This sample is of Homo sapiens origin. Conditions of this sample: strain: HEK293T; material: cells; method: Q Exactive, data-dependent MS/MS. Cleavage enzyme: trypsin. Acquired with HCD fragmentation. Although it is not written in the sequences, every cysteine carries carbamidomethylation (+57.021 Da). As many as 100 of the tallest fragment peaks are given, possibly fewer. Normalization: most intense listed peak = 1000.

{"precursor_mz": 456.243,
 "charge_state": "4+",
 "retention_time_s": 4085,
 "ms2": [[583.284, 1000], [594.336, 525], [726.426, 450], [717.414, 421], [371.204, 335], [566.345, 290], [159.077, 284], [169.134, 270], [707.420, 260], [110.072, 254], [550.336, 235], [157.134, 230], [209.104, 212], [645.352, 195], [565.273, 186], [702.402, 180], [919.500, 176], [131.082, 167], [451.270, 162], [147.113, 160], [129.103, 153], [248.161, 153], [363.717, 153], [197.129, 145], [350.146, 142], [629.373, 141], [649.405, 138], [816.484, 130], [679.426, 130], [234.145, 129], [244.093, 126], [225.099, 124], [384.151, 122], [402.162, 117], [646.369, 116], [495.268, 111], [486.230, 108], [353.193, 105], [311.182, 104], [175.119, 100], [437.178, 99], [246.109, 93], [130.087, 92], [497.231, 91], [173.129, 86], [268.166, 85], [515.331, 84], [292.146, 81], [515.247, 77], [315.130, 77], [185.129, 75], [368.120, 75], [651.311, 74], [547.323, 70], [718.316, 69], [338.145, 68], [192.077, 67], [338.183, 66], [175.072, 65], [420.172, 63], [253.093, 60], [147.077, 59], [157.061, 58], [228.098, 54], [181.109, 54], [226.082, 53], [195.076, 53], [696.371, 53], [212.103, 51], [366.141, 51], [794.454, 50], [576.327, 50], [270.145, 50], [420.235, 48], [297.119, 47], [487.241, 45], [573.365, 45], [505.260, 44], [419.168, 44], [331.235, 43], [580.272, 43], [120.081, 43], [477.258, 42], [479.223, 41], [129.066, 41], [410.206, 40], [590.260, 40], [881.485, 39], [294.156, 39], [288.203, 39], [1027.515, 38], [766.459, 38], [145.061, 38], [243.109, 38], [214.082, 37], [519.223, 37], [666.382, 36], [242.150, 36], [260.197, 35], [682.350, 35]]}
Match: TGSSSLPGRPSVIPDHSK (confidence 0.99)
Molecular formula: C77H128N24O27; Protein match: Ubiquitin carboxyl-terminal hydrolase 36 (USP36, Q9P275); Location: 437-454; Taxon: Homo sapiens; Stretches of unproven order: T1-G2, P7-S11
Labelled peaks:
imm H	110.072
y1-H2O	129.103
y1-NH3	130.087
a2	131.082
y1	147.113
b2	159.077
b3-H2O	228.098
y2	234.145
b3	246.109
int(LPG)	268.166
y5^2+	292.146
int(PGR)	311.182
b4-H2O	315.130
int(PDH)	350.146
y3-H2O	353.193
y3	371.204
b5-H2O	402.162
b5	420.172
int(PDHS)	437.178
y4	486.230
int(PGRPS)	495.268
b11-H2O^2+	505.260
b6-H2O	515.247
y5-H2O	565.273
y5	583.284
int(PGRPSV)	594.336
y12^2+	645.352
y6	696.371
b11	1027.515